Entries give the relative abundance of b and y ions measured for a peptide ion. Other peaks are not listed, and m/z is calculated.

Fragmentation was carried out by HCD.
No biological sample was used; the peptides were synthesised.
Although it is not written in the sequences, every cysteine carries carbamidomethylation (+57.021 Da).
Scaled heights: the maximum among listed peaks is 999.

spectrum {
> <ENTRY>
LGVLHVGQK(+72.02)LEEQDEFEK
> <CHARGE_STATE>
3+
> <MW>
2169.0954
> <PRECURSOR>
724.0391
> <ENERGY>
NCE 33
mz  RA  assignment
147.11  309  y1
171.11  97  b2
270.18  105  b3
276.16  193  y2
383.27  23  b4
423.22  426  y3
502.80  384  b9(2+)
520.32  270  b5
552.27  213  y4
619.39  365  b6
667.29  328  y5
676.41  78  b7
795.35  308  y6
804.47  603  b8
894.43  96  y14(2+)
924.39  588  y7
950.97  63  y15(2+)
1000.50  58  y16(2+)
1004.59  703  b9
1029.01  151  y17(2+)
1053.44  999  y8
1117.67  139  b10
1166.52  420  y9
1246.72  97  b11
1366.64  71  y10
1551.72  114  y12
1650.79  70  y13
}

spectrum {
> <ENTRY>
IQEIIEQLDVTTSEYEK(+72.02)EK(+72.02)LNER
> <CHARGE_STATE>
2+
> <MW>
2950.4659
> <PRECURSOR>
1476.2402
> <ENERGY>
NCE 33
mz  RA  assignment
175.12  144  y1
242.15  388  b2
304.16  72  y2
371.19  999  b3
418.20  157  y3
484.28  522  b4
531.29  162  y4
597.36  131  b5
726.40  110  b6
731.40  217  y5
854.46  114  b7
860.45  61  y6
967.55  47  b8
1060.56  146  y7
1082.57  45  b9
1189.61  114  y8
1352.67  127  y9
1481.71  50  y10
1568.74  125  y11
1669.79  114  y12
1770.84  181  y13
1869.91  64  y14
1984.93  64  y15
}

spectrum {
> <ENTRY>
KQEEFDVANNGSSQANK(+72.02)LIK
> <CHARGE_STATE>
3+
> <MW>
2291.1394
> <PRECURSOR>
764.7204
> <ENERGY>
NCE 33
mz  RA  assignment
147.11  682  y1
187.14  34  y3(2+)
257.16  89  b2
260.20  389  y2
373.28  263  y3
386.20  292  b3
389.17  28  b6(2+)
443.77  31  y7(2+)
487.29  60  y8(2+)
515.25  140  b4
531.25  40  b9(2+)
573.40  194  y4
588.27  40  b10(2+)
616.78  168  b11(2+)
662.31  214  b5
687.44  450  y5
758.48  999  y6
777.34  874  b6
860.38  46  b16(2+)
876.41  741  b7
886.54  418  y7
947.45  534  b8
973.57  791  y8
1060.60  367  y9
1061.49  257  b9
1117.62  441  y10
1175.53  88  b10
1231.66  116  y11
1345.71  57  y12
}

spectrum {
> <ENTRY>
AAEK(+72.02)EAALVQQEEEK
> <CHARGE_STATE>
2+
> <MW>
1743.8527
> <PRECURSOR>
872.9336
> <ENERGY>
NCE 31
mz  RA  assignment
143.08  559  b2
147.11  598  y1
272.12  612  b3
276.16  497  y2
405.20  194  y3
472.24  684  b4
534.24  381  y4
601.28  461  b5
606.32  15  b11(2+)
662.30  586  y5
672.32  351  b6
737.38  63  y12(2+)
743.36  493  b7
790.36  706  y6
889.43  998  y7
955.51  131  b9
1002.51  999  y8
1073.55  839  y9
1144.58  885  y10
1211.63  31  b11
1273.63  846  y11
1473.74  85  y12
1602.79  47  y13
}